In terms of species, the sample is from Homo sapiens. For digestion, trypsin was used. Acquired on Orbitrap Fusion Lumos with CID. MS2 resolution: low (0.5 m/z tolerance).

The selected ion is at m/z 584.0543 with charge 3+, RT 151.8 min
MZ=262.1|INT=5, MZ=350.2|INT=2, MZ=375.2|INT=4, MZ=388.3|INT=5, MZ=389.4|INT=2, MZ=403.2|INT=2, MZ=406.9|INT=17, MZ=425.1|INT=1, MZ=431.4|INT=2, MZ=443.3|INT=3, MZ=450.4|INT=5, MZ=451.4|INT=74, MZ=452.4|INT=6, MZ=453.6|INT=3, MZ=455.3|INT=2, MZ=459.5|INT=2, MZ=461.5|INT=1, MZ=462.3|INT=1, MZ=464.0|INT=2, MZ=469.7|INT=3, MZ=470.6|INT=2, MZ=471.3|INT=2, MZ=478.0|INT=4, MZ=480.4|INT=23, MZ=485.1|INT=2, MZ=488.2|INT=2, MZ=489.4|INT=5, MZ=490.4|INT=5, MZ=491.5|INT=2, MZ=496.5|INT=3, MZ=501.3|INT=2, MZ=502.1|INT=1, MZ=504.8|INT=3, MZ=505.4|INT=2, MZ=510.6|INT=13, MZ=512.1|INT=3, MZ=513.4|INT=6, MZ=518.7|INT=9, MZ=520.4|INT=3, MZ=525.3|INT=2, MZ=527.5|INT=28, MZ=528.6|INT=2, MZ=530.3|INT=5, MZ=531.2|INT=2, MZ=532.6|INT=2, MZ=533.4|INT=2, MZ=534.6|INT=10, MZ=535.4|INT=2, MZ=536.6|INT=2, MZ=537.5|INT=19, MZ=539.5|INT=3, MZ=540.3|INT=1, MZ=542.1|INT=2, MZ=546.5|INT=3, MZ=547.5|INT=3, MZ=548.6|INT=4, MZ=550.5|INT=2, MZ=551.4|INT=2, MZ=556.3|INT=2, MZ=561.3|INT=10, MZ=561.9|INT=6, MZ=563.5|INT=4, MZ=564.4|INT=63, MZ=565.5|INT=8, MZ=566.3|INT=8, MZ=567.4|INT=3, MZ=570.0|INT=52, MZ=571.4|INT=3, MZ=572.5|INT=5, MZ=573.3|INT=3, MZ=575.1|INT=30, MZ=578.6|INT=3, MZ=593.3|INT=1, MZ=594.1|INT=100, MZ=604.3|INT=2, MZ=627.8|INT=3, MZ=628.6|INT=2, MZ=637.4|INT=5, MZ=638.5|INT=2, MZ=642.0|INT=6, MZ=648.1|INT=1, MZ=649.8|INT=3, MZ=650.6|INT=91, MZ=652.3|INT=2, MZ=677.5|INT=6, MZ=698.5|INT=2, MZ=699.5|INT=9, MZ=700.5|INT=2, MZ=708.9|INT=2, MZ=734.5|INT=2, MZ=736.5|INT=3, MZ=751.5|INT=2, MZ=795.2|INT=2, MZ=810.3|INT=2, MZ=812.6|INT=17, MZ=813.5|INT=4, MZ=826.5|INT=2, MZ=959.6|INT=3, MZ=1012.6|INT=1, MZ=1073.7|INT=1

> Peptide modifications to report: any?
Yes, modified as follows: a TMTpro tag on the N-terminus and a TMTpro tag on K10.

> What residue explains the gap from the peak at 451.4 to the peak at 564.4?
Observed difference: 113.0. Matching residue: leucine or isoleucine (L/I). Residue mass: 113.1.

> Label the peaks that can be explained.
451.4 (y1); 564.4 (y2); 677.5 (y3); 489.4 (b2); 699.5 (b4); 812.6 (b5); 406.9 (b5++); 959.6 (b6); 480.4 (b6++); 537.5 (b7++); 594.1 (b8++); 650.6 (b9++); 546.5 (y2-H2O); 452.4 (y1 isotope); 565.5 (y2 isotope); 700.5 (b4 isotope); 813.5 (b5 isotope)

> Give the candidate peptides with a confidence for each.
(+304.21)-ALPLLFNLIK(+304.21), probability 0.99

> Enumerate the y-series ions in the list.
y1, y2 and y3.

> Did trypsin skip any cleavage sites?
No, none.